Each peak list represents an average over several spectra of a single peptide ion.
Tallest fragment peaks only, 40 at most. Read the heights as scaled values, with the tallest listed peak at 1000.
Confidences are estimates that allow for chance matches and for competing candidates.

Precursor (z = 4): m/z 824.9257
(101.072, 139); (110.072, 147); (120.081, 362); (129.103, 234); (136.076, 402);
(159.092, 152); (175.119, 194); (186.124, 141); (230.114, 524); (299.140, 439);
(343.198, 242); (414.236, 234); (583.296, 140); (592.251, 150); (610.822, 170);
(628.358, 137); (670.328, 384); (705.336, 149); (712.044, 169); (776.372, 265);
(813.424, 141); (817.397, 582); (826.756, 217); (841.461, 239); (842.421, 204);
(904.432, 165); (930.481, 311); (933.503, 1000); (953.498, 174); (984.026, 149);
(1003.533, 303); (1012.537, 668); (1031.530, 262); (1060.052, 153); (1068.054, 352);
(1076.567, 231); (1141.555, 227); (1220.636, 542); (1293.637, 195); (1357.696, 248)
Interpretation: TQLAIGKPTPLGAHYDGQGVNFTLFSAHAER
Reliability: high, 90%
Elemental formula: C148H226N42O44 | Calculated monoisotopic mass: 3295.6738 Da | Cleavages seen: 11 of 30 | Order taken from the database: T1-Q2, I5-G19, V20-N21, A27-E30
What each peak is:
175.12	y1
583.30	y5
670.33	y6
817.40	y7
930.48	y8
1031.53	y9
230.11	b2
343.20	b3
414.24	b4
953.50	b19^2
1060.05	b21^2
1357.70	b26^2
101.07	imm. Q
110.07	imm. H
120.08	imm. F
136.08	imm. Y

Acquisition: The sample was sourced from Escherichia coli. Spectra were acquired by HCD fragmentation.